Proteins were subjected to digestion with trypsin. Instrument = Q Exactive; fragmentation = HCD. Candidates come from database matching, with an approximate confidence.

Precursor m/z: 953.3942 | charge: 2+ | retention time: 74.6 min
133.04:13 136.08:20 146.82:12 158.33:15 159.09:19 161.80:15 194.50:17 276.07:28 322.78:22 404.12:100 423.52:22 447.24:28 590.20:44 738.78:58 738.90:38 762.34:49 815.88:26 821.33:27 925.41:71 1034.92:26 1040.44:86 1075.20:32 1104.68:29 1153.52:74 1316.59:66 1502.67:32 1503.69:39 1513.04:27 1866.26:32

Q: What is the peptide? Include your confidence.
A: C[Carbamidomethyl]DQWYLDYGEENWK, 0.99

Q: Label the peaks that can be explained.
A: 133.04 -> a1+, 136.08 -> Imm-Y, 159.09 -> Imm-W, 276.07 -> b2+, 404.12 -> b3+, 447.24 -> y3+, 590.20 -> b4+, 762.34 -> y6+, 815.88 -> y12++, 925.41 -> y7+, 1040.44 -> y8+, 1153.52 -> y9+, 1316.59 -> y10+, 1502.67 -> y11+